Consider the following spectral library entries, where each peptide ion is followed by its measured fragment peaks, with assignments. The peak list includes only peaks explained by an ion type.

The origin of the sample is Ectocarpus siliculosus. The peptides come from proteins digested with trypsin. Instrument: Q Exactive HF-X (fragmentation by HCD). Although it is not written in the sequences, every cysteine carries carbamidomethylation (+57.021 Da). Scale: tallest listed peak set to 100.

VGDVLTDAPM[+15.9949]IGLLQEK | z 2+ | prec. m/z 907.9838
• [129.102,30] (a2+)
• [147.113,13] (y1+)
• [171.113,10] (int(IG))
• [185.165,10] (int(VL-CO))
• [213.160,14] (int(VL))
• [215.139,9] (int(LT))
• [258.145,12] (y2-H2O+)
• [272.124,100] (b3+)
• [276.156,9] (y2+)
• [343.198,46] (a4+)
• [371.193,32] (b4+)
• [385.208,32] (int(GDVL))
• [386.207,15] (y3-H2O+)
• [387.187,12] (y3-NH3+)
• [404.212,11] (y3+)
• [456.280,16] (a5+)
• [484.279,16] (b5+)
• [517.299,17] (y4+)
• [687.404,24] (y6+)
• [753.377,13] (b8-H2O+)
• [980.577,35] (y9-CH4SO+)
• [1044.578,65] (y9+)
• [1115.611,28] (y10+)
• [1230.644,25] (y11+)
• [1331.690,42] (y12+)
• [1444.766,19] (y13+)
Confidence: 0.99

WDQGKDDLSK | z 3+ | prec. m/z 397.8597
• [84.045,9] (imm Q-NH3)
• [84.082,68] (imm K-NH3)
• [86.097,43] (imm L/I)
• [88.040,10] (imm D)
• [101.072,9] (imm Q)
• [129.103,100] (y1-H2O+)
• [130.087,45] (y1-NH3+)
• [147.113,55] (y1+)
• [159.092,98] (imm W)
• [216.135,11] (y2-H2O+)
• [234.146,38] (y2+)
• [347.230,22] (y3+)
• [381.704,8] (y7++)
• [392.185,42] (prec-NH3+++)
• [414.662,6] (b7-NH3++)
• [436.728,18] (y8-H2O++)
• [437.221,30] (y8-NH3++)
• [445.731,8] (y8++)
• [462.253,11] (y4+)
• [470.170,5] (b4-NH3+)
• [503.247,32] (y9++)
• [577.283,29] (y5+)
• [762.401,27] (y7+)
Confidence: 0.99